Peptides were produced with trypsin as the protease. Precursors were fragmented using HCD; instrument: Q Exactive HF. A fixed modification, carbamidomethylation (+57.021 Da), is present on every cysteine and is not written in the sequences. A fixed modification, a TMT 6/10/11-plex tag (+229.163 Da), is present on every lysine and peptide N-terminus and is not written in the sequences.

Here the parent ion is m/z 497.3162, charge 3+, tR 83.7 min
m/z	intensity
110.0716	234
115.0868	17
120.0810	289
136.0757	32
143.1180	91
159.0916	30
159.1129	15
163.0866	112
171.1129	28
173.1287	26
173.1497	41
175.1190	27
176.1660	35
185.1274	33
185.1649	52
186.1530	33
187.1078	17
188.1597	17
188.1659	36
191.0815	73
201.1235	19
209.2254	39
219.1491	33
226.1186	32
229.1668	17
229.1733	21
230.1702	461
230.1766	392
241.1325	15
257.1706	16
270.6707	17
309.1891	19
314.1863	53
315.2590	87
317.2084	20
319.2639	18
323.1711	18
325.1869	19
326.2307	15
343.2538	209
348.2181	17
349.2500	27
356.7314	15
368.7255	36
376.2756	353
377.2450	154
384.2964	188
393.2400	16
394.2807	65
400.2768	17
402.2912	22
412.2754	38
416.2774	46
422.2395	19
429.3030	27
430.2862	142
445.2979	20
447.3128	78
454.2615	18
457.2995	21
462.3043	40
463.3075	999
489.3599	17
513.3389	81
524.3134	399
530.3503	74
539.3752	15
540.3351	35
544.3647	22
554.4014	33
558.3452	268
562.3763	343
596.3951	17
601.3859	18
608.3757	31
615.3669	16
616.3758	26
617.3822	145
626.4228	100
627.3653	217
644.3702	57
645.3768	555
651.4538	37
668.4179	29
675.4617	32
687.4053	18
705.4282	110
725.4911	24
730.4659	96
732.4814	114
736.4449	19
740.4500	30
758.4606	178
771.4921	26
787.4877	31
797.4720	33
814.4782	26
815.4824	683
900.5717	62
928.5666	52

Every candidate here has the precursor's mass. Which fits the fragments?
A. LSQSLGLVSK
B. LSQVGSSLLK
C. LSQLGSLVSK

Candidate A, LSQSLGLVSK. Counting the matched b and y ions gives 12 for A, 5 for B and 9 for C.

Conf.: very high, 99%
Marked peaks: 376.2756 y1 +K; 463.3075 y2 +S; 562.3763 y3 +V; 675.4617 y4 +L; 732.4814 y5 +G; 343.2538 b1 +L; 430.2862 b2 +S; 558.3452 b3 +Q; 645.3768 b4 +S; 758.4606 b5 +L; 815.4824 b6 +G; 928.5666 b7 +L; 445.2979 y2-H2O; 544.3647 y3-H2O; 412.2754 b2-H2O; 540.3351 b3-H2O; 627.3653 b4-H2O; 740.4500 b5-H2O; 797.4720 b6-H2O; 315.2590 a1; 402.2912 a2; 530.3503 a3; 617.3822 a4; 730.4659 a5; 787.4877 a6; 900.5717 a7; 143.1180 int(LG-CO); 159.1129 int(VS-CO); 171.1129 int(LG); 173.1287 int(SL-CO); 187.1078 int(VS); 201.1235 int(SL); 230.1702 cleaved tag